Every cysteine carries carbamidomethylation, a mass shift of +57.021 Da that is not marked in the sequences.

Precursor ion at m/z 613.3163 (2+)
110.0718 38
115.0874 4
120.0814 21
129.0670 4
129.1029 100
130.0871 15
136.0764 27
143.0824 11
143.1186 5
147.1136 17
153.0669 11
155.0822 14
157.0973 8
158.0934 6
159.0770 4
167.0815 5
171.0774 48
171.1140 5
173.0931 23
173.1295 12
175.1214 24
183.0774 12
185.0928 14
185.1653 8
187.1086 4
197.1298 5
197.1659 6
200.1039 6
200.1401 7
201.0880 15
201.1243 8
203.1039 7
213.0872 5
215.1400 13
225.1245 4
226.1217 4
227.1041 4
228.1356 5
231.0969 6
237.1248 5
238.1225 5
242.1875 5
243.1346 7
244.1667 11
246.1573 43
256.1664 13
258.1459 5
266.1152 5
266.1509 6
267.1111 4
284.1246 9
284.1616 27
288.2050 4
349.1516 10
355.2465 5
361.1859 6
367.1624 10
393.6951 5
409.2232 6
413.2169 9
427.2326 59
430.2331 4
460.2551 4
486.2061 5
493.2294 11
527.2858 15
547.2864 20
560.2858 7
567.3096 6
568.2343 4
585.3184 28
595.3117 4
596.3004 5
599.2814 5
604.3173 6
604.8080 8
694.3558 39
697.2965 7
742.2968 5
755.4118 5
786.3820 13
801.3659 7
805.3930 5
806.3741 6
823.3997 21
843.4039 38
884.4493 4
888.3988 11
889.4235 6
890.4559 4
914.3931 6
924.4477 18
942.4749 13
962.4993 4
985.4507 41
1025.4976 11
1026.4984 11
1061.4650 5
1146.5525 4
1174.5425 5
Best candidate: [+42.0106]-AGLVGPEFHEK (confidence 45%)
Neutral mass: 1224.618 Da
Interpreted peaks:
y1 147.11
y3 413.22
y4 560.29
y6 786.38
y6^2 393.70
y7 843.40
y8 942.47
b2 171.08
b3 284.16
y1-18 129.10
y1-17 130.09
y2-18 258.15
b2-18 153.07
b3-18 266.15
a2 143.08
a3 256.17
p-18^2 604.32
p-17^2 604.81
internal GPE-18 266.12
internal GPE 284.12
imm(H) 110.07
imm(F) 120.08

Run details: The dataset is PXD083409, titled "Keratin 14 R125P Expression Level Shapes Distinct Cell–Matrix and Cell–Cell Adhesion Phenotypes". Sample: Homo sapiens. Conditions of this sample: material: integrin adhesion complexes from keratinocytes; time: 72 h culture; extract: DTBP-crosslinked integrin adhesion complex isolation, in-gel trypsin digestion. Peptides were generated by digestion with trypsin. MS instrument: Q Exactive HF.